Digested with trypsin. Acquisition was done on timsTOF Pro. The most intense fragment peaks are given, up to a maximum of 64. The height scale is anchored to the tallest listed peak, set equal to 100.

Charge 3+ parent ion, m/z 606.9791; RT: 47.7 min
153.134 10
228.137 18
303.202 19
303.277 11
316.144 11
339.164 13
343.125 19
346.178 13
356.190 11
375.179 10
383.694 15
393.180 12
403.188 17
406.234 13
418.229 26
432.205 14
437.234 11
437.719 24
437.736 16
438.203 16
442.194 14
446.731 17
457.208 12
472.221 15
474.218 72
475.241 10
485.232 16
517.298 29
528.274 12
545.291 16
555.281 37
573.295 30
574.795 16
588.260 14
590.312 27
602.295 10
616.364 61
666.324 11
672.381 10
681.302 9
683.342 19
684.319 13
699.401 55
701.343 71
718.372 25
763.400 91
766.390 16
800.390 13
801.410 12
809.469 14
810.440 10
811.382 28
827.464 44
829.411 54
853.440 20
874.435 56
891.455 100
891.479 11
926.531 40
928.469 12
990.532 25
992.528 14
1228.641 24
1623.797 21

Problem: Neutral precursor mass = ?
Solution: 1817.915 Da, obtained as 3 × (m/z − 1.00728).

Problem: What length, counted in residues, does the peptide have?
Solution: Length: 17 residues.

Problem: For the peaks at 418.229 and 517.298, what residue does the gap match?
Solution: The gap equals 99.069 and corresponds to valine (V), which has a residue mass of 99.068.

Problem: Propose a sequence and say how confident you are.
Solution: LGSSEVQQVQM(+15.99)VVDGVK
Posterior probability: 99%
Alternative assignments: nothing close

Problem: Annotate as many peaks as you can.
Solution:
y8: 891.455
y7: 763.400
b5: 474.218
b7: 701.343
y6: 616.364
y8-NH3: 874.435
y7-CH4SO: 699.401
b8: 829.411
y8-CH4SO: 827.464
y9-CH4SO: 926.531
b6-H2O: 555.281
b6: 573.295
y5: 517.298
b8-H2O: 811.382
y4: 418.229
y9: 990.532
y8-NH3^2: 437.719
y11-H2O: 1228.641
y3: 303.202
b7-H2O: 683.342
a6: 545.291
EVQQ internal: 485.232
M(+15.99)VV internal: 346.178
b7-NH3: 684.319
a8: 801.410
b9: 928.469
VQQ internal: 356.190
y8-H2O^2: 437.234

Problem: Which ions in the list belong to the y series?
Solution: y3, y4, y5, y6, y7, y8 and y9.